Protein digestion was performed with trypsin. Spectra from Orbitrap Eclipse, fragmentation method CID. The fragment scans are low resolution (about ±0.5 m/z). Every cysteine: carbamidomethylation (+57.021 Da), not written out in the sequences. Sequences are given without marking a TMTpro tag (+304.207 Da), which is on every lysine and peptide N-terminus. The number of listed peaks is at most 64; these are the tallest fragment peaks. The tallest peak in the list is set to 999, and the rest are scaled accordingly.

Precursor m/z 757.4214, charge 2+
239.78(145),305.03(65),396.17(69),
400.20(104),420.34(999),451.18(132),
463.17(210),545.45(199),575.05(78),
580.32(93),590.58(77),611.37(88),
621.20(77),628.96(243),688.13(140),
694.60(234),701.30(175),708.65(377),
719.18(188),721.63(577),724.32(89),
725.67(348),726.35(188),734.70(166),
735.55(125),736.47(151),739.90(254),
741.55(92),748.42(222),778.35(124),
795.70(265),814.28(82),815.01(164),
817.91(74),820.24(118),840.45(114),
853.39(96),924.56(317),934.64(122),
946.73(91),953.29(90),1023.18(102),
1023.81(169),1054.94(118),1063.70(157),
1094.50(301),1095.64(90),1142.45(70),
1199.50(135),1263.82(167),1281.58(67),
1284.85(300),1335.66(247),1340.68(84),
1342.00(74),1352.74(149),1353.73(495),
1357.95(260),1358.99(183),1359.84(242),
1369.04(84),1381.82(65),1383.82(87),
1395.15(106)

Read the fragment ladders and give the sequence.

At charge 2+, a precursor m/z of 757.4214 gives a neutral mass of 1512.828 Da.

Starting from water plus a proton (19.018), the y series reads from the C-terminus:
y1 451.18: +432.16 = K(+304.21)
y2 580.32: +129.14 = E
y3 694.60: +114.28 = N
y4 795.70: +101.10 = T
y5 924.56: +128.86 = E
y6 1023.81: +99.25 = V
y7 1094.50: +70.69 = A
The gap from the last y ion to the whole peptide (MH+) is 419.34, which corresponds to D with the terminal +304.21

The b-ion series, read from the N-terminus, with a start of 1.007 (one proton):
b1 420.34: +419.33 = D with the terminal +304.21
b3 590.58: +170.24 = a gap that may be A + V, or G + L/I (this step gives no order)
b ion 934.64: +344.06 = an unresolved gap
b ion 1063.70: +129.06 = E
From: last b ion; to: whole peptide (MH+ - H2O); difference: 432.12 = K(+304.21)

So the match is DAVETNEK, and its mass works out to 1512.828 Da.

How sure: secure
Annotation: 420.34 (b1) | 451.18 (y1) | 463.17 (y5^2+ or a2) | 580.32 (y2) | 590.58 (b3) | 694.60 (y3) | 748.42 (precursor-H2O^2+) | 795.70 (y4) | 924.56 (y5) | 934.64 (b6) | 1023.81 (y6) | 1063.70 (b7) | 1094.50 (y7) | 1095.64 (y7 isotope)